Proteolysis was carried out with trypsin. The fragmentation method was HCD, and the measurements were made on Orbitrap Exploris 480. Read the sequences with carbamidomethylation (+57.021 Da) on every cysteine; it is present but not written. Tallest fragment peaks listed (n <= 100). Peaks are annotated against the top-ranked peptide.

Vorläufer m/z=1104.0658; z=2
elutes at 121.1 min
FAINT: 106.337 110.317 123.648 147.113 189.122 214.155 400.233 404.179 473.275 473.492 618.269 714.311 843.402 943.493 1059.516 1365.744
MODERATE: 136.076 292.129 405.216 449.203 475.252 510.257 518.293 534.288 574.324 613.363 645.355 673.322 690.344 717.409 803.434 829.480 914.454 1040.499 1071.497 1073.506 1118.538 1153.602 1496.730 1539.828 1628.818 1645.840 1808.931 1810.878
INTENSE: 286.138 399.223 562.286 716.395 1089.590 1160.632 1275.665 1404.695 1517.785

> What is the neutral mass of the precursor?
2206.117 Da; that is (m/z − 1.00728) times 2.

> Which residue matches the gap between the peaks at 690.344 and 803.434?
The interval measures 113.090 and matches leucine or isoleucine (L/I), residue mass 113.084.

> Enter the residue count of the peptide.
Its length is 20 residues.

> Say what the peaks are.
y1 +K at 147.113, y4 +EQA at 475.252, y5 +V at 574.324, y6 +A at 645.355, y7 +A at 716.395, y8 +I at 829.480, y10 +PY at 1089.590, y11 +A at 1160.632, y12 +D at 1275.665, y13 +E at 1404.695, y14 +I at 1517.785, y15 +Q at 1645.840, y16 +Y at 1808.931, b3 +GDL at 286.138, b4 +L at 399.223, b5 +Y at 562.286, b6 +Q at 690.344, b7 +I at 803.434, b10 +EDA at 1118.538, y15-NH3 at 1628.818, b6-NH3 at 673.322, b8-H2O at 914.454, internal YQ at 292.129, internal LYQ at 405.216, imm Y at 136.076

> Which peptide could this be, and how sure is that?
GDLLYQIEDAPYIAAVEQAK
Confidence: 99%
Runners-up: none in contention

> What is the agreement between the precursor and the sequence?
From the calculated m/z, 1104.0652, an error of +0.6 ppm follows.

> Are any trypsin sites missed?
Zero missed sites.

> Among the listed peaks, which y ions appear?
y1, y4, y5, y6, y7, y8, y10, y11, y12, y13, y14, y15 and y16.

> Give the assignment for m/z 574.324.
m/z 574.324 is labelled y5, which refers to the last 5 residues (VEQAK), charge 1+.